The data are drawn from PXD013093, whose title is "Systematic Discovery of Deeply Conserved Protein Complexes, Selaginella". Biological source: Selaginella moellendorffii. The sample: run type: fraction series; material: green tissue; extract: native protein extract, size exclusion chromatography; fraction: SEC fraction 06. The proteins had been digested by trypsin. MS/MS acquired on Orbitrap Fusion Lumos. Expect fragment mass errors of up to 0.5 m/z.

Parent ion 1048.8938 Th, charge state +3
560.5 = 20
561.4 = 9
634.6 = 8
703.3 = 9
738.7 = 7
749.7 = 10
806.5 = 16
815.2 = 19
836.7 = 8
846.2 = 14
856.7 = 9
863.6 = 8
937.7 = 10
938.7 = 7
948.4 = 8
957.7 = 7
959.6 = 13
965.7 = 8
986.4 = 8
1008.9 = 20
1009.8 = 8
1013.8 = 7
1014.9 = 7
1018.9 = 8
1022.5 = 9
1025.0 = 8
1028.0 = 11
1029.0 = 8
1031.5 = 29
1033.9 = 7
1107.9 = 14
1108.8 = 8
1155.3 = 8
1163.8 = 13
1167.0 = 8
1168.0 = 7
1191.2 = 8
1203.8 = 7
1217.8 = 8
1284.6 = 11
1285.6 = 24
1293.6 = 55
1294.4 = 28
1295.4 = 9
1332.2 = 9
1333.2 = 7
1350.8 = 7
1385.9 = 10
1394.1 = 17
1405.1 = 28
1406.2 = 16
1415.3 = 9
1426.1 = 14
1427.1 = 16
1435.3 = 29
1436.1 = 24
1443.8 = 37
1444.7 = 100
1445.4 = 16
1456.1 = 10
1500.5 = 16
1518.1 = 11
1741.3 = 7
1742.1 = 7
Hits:
#1 FDAILPPGTGAIMAVGASAPTVVATSDGLFGIK: high, 90%
PTMs: none; Chemical formula: C143H230N34O43S; Monoisotopic mass: 3143.6577 Da; Precursor mass error: +0.6 ppm; Intensity explained: 30%; Order taken from the database: F1-L5, P6-V15, G16-S18, P20-V22, G28-K33
Assigned peaks:
b5	560.5
b5 isotope	561.4
y6	634.6
y14²⁺	703.3
y15²⁺	738.7
y7	749.7
y8	836.7
y18²⁺	846.2
y9	937.7
y9 isotope	938.7
y10	1008.9
y10 isotope	1009.8
y11	1107.9
y11 isotope	1108.8
b25²⁺	1155.3
y28²⁺	1293.6
y14	1405.1
y14 isotope	1406.2
b19	1741.3
b19 isotope	1742.1